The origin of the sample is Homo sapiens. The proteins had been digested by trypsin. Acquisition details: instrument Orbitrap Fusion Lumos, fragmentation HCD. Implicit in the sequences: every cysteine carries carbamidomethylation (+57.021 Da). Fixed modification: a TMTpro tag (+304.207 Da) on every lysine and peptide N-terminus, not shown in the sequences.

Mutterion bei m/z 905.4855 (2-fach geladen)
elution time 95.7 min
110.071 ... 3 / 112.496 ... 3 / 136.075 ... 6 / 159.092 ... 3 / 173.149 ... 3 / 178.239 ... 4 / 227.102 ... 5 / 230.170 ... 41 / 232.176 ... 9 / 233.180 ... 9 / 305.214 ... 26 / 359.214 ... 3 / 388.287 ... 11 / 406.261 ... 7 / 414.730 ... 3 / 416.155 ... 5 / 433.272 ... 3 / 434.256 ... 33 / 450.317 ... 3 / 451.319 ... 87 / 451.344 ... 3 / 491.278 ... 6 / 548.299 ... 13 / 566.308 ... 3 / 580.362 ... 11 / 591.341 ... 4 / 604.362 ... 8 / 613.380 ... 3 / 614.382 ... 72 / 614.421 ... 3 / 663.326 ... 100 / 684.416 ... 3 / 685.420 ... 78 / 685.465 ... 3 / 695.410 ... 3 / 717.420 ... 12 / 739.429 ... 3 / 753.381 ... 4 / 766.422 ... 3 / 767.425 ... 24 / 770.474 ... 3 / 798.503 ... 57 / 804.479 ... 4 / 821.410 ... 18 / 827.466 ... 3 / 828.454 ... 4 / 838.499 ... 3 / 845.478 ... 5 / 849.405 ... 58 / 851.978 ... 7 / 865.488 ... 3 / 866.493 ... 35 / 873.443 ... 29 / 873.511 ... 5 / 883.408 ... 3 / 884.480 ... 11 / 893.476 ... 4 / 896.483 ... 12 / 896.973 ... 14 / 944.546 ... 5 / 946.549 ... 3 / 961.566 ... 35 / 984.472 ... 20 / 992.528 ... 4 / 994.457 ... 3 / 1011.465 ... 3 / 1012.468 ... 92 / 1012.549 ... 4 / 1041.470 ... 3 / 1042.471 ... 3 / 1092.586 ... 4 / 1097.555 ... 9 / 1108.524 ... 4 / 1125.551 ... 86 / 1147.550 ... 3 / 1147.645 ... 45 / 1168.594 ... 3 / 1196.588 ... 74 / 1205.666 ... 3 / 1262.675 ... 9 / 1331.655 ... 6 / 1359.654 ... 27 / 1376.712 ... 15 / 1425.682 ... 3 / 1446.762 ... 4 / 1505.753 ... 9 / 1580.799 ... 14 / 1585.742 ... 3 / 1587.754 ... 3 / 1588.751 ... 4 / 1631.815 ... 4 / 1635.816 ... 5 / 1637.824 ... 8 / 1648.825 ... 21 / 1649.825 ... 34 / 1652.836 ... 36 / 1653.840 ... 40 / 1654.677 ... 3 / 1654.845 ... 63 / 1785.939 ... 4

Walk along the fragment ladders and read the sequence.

Precursor at m/z 905.4855 and 2+, hence neutral mass 1808.956 Da.

Stepping through the y ions from the C-terminus, beginning from water plus a proton (19.018):
y1 451.319: +432.301 = K(+304.21)
y2 614.382: +163.063 = Y
y3 685.420: +71.038 = A
y4 798.503: +113.083 = L/I
y5 961.566: +163.063 = Y
y6 1147.645: +186.079 = W
y7 1262.675: +115.030 = D
y8 1376.712: +114.037 = N
Subtract the last y ion from the whole peptide (MH+): 433.25 = E with the terminal +304.21

b ladder (N-terminus first), start = proton (1.007):
b1 434.256: +433.249 = E with the terminal +304.21
b2 548.299: +114.043 = N
b3 663.326: +115.027 = D
b4 849.405: +186.079 = W
b5 1012.468: +163.063 = Y
b6 1125.551: +113.083 = L/I
b7 1196.588: +71.037 = A
b8 1359.654: +163.066 = Y
Delta mass, final b ion to full peptide (MH+ minus water): 432.30 = K(+304.21)

This spectrum was matched to ENDWYLAYK, which has a computed mass of 1808.959 Da. Telling L from I takes more than these masses.

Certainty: near certain
Peak identities:
451.319  y1
614.382  y2
685.420  y3
798.503  y4
961.566  y5
1147.645  y6
1262.675  y7
1376.712  y8
434.256  b1
548.299  b2
663.326  b3
849.405  b4
1012.468  b5
1125.551  b6
1196.588  b7
1359.654  b8
944.546  y5-17
994.457  b5-18
1108.524  b6-17
406.261  a1
821.410  a4
984.472  a5
1097.555  a6
1168.594  a7
1331.655  a8
896.483  p-18(2+)
896.973  p-17(2+)
416.155  NDW internal
136.075  imm. Y
159.092  imm. W
305.214  cleaved tag